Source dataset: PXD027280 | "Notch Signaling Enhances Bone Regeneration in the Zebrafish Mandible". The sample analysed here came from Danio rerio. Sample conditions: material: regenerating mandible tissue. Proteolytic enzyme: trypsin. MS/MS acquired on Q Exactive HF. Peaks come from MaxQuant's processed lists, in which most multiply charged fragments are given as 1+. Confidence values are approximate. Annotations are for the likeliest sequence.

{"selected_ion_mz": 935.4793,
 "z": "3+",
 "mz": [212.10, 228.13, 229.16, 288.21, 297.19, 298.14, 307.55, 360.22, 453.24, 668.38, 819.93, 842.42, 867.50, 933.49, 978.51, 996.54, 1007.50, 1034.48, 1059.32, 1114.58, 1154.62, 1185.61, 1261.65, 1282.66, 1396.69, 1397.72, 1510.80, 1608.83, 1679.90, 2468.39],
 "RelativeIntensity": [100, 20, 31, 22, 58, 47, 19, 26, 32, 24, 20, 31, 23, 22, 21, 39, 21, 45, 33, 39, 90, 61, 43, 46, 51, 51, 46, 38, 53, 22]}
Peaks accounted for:
212.10	b3
228.13	internal LN
288.21	y2
453.24	b5
867.50	y7
933.49	y16 2+
978.51	y8-H2O
996.54	y8
1154.62	y10
1282.66	y11
1396.69	y12
1679.90	y15
Putative IDs:
  GGPLQEEEVWAVLNQSAESLHELLR [0.90]
Molecular formula: C123H194N34O41
Monoisotopic mass: 2803.4141 Da
Matched intensity: 44%
Cleavages seen: 10 of 24
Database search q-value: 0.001
Protein match: Tyrosine-protein phosphatase non-receptor type 13 isoform X1 (ptpn13, A0AB32T9N8)
Measured neutral mass: 2803.416 Da